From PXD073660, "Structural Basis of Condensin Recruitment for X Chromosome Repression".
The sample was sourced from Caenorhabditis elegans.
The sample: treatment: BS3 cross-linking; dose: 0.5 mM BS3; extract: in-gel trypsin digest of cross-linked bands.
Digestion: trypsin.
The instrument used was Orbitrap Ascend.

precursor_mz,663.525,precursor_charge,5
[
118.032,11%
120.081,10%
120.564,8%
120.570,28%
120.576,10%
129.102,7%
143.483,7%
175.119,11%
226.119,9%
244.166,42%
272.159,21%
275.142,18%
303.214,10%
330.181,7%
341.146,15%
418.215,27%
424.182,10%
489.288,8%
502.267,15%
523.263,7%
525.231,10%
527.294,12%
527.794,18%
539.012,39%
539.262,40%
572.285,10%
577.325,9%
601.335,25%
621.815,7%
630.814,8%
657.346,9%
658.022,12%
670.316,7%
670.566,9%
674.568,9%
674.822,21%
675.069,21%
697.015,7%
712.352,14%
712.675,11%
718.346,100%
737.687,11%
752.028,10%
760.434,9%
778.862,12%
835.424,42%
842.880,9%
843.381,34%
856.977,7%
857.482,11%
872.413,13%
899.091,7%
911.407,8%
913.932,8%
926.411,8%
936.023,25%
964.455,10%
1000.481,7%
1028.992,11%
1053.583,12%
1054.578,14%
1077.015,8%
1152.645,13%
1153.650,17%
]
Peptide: [Carbamidomethyl]-TIFTVPQDTTPGATSNDLHHLVSVM[Oxidation]C[Carbamidomethyl]DKR (30%)
Measured neutral mass: 3312.589 Da
Interpreted peaks: 120.081: immonium F, 175.119: y1, 226.119: PGA internal, 244.166: a2, 272.159: b2, 303.214: y2, 341.146: PQD internal, 502.267: b4-18, 601.335: b5-18, 630.814: y10^2, 718.346: y19^3, 752.028: y20^3, 899.091: y24^3, 911.407: y7, 913.932: y15^2, 964.455: y16^2, 1077.015: y19^2